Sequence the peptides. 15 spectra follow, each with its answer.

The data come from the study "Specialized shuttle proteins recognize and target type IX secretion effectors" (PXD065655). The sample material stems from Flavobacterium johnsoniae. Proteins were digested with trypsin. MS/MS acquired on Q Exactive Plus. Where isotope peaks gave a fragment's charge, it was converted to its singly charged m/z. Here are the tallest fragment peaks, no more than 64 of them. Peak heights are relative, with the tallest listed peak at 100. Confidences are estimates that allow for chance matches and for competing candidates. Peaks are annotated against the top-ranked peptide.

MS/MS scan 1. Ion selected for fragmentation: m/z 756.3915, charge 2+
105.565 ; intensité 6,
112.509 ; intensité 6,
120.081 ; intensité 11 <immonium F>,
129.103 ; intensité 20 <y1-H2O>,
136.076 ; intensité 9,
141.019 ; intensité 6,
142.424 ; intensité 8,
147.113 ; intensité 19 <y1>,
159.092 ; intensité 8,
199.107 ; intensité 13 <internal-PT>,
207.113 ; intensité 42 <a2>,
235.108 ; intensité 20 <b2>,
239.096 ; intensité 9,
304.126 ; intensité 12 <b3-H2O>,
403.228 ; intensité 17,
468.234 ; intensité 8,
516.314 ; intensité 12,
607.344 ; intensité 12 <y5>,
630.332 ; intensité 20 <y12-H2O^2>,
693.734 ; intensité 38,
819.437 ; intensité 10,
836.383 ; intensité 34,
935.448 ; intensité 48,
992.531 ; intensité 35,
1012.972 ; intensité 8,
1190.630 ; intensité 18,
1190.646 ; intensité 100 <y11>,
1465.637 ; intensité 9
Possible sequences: {"SFSPTGVQTSLM(ox)LK": "fairly high, 90%"}
Chemical formula: C66H110N16O22S; Precursor mass error: -1.1 ppm

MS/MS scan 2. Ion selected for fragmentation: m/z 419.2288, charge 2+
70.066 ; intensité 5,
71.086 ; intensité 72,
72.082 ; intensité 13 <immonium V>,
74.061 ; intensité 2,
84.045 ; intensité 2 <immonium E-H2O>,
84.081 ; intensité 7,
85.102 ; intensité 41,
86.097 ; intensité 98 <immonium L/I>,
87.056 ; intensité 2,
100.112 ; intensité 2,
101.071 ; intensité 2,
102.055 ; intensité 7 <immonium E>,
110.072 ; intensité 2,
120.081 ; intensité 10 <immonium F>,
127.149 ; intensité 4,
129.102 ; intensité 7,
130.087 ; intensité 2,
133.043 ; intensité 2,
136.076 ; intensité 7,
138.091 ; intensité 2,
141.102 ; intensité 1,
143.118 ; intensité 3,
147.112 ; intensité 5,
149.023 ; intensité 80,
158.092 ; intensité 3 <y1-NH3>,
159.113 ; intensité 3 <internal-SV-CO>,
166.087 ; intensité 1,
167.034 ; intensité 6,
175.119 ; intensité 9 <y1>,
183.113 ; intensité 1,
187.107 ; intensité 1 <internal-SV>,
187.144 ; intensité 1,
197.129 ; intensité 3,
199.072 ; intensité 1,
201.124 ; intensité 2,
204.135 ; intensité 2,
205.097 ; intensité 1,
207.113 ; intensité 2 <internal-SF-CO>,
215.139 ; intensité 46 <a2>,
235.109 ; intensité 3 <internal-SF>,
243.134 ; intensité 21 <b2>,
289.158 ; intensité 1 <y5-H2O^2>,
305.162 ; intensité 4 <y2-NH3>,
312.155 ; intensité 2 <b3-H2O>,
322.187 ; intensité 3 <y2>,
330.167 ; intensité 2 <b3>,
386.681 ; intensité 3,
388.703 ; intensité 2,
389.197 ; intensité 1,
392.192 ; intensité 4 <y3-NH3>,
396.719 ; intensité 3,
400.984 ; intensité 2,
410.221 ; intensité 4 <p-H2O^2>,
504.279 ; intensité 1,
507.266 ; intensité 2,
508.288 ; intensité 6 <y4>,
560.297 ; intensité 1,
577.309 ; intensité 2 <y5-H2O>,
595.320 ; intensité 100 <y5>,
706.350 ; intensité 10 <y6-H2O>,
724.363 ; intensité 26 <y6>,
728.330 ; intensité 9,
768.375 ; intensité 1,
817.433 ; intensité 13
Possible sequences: {"LESVSFR": "fairly high, 95%"}
Chemical formula: C37H60N10O12; Precursor mass error: +4.6 ppm

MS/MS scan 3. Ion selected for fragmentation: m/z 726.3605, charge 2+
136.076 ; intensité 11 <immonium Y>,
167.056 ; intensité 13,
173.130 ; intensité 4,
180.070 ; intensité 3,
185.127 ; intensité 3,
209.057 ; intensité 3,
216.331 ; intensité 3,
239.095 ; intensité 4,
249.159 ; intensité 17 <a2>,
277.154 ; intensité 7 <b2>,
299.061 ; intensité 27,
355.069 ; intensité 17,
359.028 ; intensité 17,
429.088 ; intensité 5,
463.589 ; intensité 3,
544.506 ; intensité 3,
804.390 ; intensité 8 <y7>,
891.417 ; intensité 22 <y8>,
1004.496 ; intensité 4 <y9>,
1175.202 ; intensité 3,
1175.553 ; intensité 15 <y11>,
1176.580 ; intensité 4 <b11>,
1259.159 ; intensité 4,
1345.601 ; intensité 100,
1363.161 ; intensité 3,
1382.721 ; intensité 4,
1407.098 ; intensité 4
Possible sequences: {"YLGNISGNQTQEK": "fairly high, 90%"}
Chemical formula: C61H98N18O23; Precursor mass error: +0.8 ppm; Protein: MEROPS peptidase family M16 (Fjoh_3941, A5FCX5); Position in protein: 722-734; Species: Flavobacterium johnsoniae

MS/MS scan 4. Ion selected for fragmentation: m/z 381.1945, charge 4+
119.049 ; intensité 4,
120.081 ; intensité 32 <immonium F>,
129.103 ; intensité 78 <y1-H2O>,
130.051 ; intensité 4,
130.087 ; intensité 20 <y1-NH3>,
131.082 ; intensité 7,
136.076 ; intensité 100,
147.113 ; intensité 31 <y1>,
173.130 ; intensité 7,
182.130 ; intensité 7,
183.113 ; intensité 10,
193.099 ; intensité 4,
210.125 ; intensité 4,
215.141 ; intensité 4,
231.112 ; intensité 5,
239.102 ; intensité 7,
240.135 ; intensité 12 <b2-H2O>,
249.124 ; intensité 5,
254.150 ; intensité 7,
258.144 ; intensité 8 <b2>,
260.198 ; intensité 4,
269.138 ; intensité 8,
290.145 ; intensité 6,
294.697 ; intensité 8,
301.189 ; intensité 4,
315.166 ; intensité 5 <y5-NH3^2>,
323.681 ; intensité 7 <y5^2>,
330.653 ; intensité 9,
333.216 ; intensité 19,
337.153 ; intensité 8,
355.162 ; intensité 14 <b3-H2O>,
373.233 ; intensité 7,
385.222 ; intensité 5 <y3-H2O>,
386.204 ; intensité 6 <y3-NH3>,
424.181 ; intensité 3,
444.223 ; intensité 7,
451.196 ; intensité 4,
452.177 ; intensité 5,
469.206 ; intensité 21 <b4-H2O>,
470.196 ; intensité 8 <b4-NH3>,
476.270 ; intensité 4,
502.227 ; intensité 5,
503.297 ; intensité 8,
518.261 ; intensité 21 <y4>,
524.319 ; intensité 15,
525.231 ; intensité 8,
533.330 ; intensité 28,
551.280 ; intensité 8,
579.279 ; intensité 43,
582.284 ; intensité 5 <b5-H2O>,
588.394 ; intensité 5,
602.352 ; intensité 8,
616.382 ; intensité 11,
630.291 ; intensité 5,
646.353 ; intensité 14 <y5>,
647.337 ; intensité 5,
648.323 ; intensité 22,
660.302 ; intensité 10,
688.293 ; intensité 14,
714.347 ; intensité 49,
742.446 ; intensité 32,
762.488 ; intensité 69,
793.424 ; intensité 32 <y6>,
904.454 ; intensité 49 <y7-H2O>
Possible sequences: {"EKDNLEFKDQQK": "fairly high, 90%"}
Chemical formula: C65H104N18O24; Precursor mass error: +1.2 ppm

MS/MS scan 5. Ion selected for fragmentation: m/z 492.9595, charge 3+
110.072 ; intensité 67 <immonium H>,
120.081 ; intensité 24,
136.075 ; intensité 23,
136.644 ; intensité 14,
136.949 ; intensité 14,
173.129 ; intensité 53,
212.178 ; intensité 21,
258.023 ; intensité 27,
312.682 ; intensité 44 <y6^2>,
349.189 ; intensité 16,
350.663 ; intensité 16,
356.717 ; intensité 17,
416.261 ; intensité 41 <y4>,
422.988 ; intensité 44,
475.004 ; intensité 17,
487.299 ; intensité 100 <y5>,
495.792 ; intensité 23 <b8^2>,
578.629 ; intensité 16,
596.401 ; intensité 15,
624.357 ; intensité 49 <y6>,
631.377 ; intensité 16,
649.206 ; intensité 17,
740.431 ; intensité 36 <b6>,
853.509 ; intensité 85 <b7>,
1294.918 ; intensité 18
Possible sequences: {"LIDREILHALAGR": "fairly high, 90%"}
Chemical formula: C65H113N21O18; Precursor mass error: -0.4 ppm; Protein: Polyphosphate kinase (ppk, A0A1M5IBI1); Position in protein: 513-525; Species: Flavobacterium johnsoniae

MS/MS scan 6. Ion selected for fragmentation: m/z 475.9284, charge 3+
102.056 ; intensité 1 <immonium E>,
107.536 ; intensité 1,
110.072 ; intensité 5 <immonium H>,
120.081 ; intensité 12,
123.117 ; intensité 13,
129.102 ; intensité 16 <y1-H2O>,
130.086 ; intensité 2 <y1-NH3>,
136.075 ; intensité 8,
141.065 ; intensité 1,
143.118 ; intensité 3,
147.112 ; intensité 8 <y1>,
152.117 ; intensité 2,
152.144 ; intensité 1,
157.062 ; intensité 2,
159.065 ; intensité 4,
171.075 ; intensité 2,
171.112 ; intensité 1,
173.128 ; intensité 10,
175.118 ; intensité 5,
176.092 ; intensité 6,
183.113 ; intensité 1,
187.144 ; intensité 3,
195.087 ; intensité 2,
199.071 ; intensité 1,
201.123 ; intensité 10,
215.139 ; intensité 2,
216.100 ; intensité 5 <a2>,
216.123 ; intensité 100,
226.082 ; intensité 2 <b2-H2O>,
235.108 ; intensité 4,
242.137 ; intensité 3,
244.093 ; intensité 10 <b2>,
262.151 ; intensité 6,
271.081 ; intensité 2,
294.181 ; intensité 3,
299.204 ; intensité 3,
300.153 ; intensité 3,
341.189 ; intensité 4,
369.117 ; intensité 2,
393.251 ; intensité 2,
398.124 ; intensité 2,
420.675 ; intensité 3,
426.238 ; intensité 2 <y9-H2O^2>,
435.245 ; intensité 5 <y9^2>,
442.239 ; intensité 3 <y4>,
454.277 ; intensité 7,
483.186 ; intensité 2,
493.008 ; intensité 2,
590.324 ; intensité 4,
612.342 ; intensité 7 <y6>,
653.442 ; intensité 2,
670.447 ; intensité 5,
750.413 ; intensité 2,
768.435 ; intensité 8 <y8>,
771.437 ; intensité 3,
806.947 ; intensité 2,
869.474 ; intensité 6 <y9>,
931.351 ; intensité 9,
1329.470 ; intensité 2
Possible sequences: {"NEISLTGVGLHTGK": "fairly high, 90%"}
Chemical formula: C61H104N18O21; Precursor mass error: +0.7 ppm; Protein: Multifunctional fusion protein (fabZ, A0A1M5SPV4); Position in protein: 12-25; Species: Flavobacterium johnsoniae

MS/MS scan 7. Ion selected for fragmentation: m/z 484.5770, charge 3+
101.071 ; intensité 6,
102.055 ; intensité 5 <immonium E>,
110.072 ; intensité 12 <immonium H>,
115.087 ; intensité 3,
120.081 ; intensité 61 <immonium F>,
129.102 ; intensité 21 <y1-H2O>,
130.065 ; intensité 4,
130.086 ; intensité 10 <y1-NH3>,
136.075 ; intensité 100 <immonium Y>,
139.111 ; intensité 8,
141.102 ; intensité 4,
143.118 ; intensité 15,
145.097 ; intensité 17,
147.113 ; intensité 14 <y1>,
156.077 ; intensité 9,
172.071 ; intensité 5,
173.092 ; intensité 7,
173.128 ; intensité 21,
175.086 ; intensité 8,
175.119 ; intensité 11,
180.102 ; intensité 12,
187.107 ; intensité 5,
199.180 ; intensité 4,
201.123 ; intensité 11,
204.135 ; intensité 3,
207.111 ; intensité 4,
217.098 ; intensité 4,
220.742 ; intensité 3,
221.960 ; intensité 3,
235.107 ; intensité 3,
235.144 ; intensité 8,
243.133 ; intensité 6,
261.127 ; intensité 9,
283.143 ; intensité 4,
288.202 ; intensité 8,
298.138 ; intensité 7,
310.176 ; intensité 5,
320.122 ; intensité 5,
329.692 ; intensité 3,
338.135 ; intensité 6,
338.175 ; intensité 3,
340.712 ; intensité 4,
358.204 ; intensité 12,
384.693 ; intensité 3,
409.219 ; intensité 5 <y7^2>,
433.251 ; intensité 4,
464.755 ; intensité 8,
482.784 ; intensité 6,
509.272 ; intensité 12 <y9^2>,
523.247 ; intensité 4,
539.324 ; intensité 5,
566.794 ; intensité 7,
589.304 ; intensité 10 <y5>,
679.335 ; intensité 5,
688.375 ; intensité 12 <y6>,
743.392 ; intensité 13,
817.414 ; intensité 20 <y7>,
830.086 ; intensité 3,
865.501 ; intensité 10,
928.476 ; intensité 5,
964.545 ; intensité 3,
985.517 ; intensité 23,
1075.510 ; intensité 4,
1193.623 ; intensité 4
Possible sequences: {"DGYVSIEVAHFSK": "fairly high, 90%"}
Chemical formula: C66H98N16O21; Precursor mass error: -0.1 ppm; Protein: Gylcosyl hydrolase 115 C-terminal domain-containing protein (Fjoh_3877, A5FD33); Position in protein: 674-686; Species: Flavobacterium johnsoniae

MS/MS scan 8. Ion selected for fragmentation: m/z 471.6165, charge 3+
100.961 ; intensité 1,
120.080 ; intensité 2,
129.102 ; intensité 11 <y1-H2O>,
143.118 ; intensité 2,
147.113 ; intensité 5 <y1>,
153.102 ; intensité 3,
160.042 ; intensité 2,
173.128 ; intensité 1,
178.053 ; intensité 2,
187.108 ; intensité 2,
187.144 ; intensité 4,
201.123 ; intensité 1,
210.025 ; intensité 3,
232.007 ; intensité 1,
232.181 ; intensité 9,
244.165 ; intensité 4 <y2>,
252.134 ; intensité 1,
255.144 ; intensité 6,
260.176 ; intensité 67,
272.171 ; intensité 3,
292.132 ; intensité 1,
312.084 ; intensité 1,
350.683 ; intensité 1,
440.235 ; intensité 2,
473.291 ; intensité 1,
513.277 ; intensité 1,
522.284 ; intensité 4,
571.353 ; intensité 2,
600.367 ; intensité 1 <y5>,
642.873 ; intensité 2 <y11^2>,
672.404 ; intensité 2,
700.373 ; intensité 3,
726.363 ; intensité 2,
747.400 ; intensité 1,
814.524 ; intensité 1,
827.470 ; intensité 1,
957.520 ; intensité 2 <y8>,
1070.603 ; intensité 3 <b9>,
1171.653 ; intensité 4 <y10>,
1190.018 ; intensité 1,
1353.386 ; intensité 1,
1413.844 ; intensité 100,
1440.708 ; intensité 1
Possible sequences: {"KLTIDEIKEVPK": "fairly high, 90%"}
Chemical formula: C64H113N15O20; Precursor mass error: -0.7 ppm

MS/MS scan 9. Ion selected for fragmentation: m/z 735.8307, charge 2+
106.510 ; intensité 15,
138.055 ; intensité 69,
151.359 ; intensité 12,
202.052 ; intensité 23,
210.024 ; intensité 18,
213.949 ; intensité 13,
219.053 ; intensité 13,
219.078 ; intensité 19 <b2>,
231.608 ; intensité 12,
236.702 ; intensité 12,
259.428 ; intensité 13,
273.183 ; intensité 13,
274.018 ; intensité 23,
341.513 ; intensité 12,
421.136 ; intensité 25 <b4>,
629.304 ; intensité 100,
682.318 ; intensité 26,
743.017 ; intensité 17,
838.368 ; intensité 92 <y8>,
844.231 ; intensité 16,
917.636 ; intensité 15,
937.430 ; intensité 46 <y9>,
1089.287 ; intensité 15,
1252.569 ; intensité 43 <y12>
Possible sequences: {"AM(ox)SDLVC(cam)TSSNAAK": "fairly high, 90%"}
Chemical formula: C57H99N17O24S2; Precursor mass error: -1.5 ppm; Protein: Quinolinate synthase (nadA, A0A1M5TT26); Position in protein: 121-134; Species: Flavobacterium johnsoniae

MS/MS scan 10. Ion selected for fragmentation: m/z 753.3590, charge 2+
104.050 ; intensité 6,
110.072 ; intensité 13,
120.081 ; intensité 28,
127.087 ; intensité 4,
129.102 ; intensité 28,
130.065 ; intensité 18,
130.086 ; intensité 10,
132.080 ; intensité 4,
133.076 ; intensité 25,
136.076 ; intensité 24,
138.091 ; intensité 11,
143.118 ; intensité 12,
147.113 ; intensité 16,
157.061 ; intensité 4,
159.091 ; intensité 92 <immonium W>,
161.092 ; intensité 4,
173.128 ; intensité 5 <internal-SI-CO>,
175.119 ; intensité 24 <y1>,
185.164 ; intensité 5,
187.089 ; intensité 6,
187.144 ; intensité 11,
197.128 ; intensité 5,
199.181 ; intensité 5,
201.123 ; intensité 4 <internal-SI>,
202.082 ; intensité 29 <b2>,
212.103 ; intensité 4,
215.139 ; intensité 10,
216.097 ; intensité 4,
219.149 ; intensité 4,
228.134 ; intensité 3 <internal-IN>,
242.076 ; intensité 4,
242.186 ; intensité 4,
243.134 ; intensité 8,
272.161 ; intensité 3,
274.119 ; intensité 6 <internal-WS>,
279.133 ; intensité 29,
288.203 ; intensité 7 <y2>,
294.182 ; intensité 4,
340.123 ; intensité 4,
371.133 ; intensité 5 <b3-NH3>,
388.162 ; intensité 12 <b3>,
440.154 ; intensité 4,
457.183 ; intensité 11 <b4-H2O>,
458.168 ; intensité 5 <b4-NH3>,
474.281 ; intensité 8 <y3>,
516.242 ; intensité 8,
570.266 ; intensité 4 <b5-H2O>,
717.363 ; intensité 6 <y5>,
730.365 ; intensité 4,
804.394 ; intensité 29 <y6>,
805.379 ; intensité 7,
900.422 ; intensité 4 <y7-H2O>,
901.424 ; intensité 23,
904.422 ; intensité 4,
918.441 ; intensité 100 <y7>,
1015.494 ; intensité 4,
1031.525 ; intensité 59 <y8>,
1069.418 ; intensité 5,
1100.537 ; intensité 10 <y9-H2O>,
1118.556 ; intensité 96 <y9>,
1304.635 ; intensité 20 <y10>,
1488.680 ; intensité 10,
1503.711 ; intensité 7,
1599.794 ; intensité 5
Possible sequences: {"SNWSINSNEWIR": "high, 99%"}
Chemical formula: C66H96N20O21; Precursor mass error: -1.6 ppm; Protein: 3-keto-alpha-glucoside-1,2-lyase/3-keto-2-hydroxy-glucal hydratase domain-containing protein (SAMN05444388_10431, A0A1M5M393); Position in protein: 39-50; Species: Flavobacterium johnsoniae

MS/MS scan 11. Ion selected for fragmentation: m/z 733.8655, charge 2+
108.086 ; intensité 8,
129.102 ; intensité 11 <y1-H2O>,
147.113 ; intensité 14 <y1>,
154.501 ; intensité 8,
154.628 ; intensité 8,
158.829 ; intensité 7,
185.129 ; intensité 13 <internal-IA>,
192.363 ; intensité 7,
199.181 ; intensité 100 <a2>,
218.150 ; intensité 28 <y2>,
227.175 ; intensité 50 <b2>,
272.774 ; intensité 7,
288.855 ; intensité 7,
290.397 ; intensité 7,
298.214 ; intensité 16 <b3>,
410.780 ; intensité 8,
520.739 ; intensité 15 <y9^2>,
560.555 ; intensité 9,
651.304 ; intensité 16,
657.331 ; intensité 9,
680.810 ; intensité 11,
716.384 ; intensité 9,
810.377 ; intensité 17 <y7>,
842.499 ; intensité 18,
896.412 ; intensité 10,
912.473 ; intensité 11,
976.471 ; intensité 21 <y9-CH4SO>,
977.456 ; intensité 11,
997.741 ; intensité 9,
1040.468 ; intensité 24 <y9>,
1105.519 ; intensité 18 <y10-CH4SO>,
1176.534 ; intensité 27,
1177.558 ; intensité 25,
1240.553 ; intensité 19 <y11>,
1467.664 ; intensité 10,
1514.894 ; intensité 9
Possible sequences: {"LIAETEM(ox)NM(ox)ALAK": "high, 99%"}
Chemical formula: C61H107N15O22S2; Precursor mass error: +0.5 ppm; Protein: SH3, type 3 domain protein (Fjoh_4710, A5FAQ4); Position in protein: 232-244; Species: Flavobacterium johnsoniae

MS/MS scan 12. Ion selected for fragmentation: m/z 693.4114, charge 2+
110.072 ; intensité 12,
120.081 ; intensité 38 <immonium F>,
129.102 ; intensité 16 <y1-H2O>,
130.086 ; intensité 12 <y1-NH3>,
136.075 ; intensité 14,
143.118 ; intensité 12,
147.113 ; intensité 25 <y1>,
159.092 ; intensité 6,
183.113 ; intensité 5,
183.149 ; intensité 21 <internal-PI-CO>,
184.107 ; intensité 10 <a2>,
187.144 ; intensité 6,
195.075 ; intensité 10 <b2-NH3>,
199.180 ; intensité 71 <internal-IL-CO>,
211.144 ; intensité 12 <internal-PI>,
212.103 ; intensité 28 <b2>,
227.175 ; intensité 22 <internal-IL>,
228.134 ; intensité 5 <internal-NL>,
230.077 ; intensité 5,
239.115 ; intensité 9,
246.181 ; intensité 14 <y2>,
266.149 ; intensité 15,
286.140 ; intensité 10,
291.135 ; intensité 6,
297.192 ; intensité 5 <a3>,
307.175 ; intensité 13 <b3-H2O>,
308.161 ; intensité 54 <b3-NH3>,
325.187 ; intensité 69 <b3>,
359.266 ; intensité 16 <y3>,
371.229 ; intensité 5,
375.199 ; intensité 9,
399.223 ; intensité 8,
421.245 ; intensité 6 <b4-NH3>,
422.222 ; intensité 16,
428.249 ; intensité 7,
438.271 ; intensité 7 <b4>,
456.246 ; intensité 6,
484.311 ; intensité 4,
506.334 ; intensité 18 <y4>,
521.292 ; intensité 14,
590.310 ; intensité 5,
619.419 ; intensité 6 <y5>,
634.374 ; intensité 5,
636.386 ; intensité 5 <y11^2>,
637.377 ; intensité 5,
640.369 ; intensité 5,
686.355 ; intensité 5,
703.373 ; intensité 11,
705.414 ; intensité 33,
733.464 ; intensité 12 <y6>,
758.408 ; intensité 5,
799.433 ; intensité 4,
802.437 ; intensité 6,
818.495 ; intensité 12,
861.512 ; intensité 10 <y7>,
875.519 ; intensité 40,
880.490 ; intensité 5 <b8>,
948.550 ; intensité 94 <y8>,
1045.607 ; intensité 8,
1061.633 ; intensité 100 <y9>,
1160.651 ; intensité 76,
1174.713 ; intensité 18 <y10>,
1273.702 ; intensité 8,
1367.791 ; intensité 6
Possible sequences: {"NPILSQNLFLVK": "high, 99%"}
Chemical formula: C65H108N16O17; Precursor mass error: +0.3 ppm

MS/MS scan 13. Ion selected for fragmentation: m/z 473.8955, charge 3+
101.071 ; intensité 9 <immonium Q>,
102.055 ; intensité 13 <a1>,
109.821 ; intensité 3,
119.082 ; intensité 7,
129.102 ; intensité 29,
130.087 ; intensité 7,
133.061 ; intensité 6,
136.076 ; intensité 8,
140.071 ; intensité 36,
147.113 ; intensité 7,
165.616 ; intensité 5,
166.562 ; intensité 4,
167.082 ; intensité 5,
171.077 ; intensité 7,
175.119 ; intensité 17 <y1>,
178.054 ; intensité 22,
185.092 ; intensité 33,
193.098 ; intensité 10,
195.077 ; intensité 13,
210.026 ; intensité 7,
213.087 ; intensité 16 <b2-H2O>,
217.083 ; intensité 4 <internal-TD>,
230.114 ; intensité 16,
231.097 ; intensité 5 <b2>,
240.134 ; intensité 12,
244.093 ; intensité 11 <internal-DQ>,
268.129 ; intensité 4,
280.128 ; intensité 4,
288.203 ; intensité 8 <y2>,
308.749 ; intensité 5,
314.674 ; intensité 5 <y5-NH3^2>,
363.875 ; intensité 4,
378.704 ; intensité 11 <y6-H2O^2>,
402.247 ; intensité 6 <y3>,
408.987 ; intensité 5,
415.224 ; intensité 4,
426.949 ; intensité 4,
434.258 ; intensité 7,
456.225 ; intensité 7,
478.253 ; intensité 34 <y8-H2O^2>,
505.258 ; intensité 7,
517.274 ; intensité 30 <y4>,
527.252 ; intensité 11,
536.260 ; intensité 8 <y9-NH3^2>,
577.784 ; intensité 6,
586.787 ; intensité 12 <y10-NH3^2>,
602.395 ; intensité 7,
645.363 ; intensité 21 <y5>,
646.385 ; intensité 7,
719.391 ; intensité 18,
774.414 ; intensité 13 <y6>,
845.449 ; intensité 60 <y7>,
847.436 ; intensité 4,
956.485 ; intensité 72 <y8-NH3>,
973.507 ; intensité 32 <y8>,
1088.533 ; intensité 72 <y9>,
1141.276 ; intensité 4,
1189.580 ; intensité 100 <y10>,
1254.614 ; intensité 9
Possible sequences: {"ETTDQAEKDNIR": "high, 99%"}
Chemical formula: C56H94N18O25; Precursor mass error: +0.6 ppm

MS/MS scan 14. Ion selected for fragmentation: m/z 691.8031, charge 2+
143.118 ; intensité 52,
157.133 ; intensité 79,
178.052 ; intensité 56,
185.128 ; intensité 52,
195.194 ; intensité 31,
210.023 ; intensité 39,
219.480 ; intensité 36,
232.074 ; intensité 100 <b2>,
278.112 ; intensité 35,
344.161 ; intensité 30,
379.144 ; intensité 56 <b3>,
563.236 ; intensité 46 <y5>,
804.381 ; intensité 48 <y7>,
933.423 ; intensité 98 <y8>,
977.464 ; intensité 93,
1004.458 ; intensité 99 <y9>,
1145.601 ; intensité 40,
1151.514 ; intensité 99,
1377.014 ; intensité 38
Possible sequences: {"AC(cam)FAELQDSEGR": "fairly high, 90%"}
Chemical formula: C56H87N17O22S; Precursor mass error: -1.1 ppm; Protein: Lysine--tRNA ligase (lysS, A0A1M6S5N8); Position in protein: 64-75; Species: Flavobacterium johnsoniae

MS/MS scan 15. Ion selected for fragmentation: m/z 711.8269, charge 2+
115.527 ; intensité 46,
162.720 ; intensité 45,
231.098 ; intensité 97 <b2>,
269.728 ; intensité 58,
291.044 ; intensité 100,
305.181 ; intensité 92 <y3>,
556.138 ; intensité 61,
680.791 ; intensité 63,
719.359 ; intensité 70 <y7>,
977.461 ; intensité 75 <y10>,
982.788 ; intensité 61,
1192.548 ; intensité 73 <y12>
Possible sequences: {"TETNGSNNSNVSAK": "fairly high, 90%"}
Chemical formula: C54H91N19O26; Precursor mass error: +0.7 ppm; Protein: TonB-dependent Receptor Plug Domain (SAMN05444388_11584, A0A1M5V145); Position in protein: 418-431; Species: Flavobacterium johnsoniae